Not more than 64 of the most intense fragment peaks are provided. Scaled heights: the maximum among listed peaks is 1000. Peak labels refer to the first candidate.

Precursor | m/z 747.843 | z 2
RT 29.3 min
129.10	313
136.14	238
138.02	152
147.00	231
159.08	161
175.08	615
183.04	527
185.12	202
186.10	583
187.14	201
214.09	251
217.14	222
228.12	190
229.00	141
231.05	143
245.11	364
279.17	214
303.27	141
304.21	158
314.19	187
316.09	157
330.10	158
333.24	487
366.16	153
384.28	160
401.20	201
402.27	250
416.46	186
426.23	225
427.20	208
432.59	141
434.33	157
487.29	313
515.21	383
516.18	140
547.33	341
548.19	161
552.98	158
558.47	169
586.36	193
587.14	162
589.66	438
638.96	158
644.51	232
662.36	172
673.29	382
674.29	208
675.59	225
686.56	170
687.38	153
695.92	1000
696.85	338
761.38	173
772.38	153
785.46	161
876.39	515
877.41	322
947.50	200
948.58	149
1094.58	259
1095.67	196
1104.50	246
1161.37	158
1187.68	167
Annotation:
| m/z | ion |
|---|---|
| 175.08 | y1 |
| 303.27 | y2 |
| 402.27 | y3 |
| 515.21 | y4 |
| 586.36 | y5 |
| 947.50 | y8 |
| 245.11 | b2 |
| 384.28 | y3-H2O |
| 314.19 | b3-H2O |
| 217.14 | a2 |
| 304.21 | a3 |
| 516.18 | y4 M+1 |
| 948.58 | y8 M+1 |
Plausible peptides:
#1 DESTN[Deamidated]VDM[Oxidation]ALVQR, 0.75

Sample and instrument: Derived from Sus scrofa domesticus. The sample: strain: Yorkshire; material: seminal plasma extracellular vesicles; extract: ultracentrifugation-isolated vesicles, urea lysis, FASP trypsin digest. Enzymatic digestion was performed using trypsin. Mass spectrometer: Orbitrap Fusion. Fragmentation method: HCD. Fragment m/z values are accurate only to about 0.5.